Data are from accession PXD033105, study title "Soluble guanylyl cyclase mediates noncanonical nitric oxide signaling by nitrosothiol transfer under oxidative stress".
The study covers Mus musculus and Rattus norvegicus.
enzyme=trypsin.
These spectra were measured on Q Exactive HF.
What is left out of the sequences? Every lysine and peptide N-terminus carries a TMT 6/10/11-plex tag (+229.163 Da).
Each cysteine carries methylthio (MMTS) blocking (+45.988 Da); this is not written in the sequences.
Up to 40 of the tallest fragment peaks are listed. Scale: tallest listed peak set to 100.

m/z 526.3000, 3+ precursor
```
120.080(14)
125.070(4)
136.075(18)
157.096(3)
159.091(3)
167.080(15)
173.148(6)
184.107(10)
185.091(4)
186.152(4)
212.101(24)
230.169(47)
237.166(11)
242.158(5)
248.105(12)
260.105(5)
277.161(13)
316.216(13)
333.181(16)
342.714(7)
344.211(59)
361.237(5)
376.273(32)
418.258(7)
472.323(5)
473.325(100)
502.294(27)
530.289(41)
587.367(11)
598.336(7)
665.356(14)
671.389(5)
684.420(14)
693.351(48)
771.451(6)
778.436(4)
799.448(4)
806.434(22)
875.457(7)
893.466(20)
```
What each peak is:
| m/z | ion |
|---|---|
| 376.273 | y1 |
| 473.325 | y2 |
| 237.166 | y2²⁺ |
| 587.367 | y3 |
| 684.420 | y4 |
| 342.714 | y4²⁺ |
| 771.451 | y5 |
| 344.211 | b1 |
| 530.289 | b2 |
| 693.351 | b3 |
| 806.434 | b4 |
| 893.466 | b5 |
| 875.457 | b5-H2O |
| 316.216 | a1 |
| 502.294 | a2 |
| 665.356 | a3 |
| 778.436 | a4 |
| 157.096 | int(SP-CO) |
| 167.080 | int(SP-H2O) |
| 184.107 | int(PN-CO) |
| 185.091 | int(SP) |
| 212.101 | int(PN) |
| 136.075 | immonium Y |
| 159.091 | immonium W |
| 230.169 | intact tag |
Match: NWYISPNPK, probability 99%
Formula: C69[13C]8H115N15[15N]2O18
Calculated monoisotopic mass: 1575.8815 Da
Mass error: -2.1 ppm
Bonds covered: 8 of 8
Observed mass: 1575.878 Da
Order taken from the database: none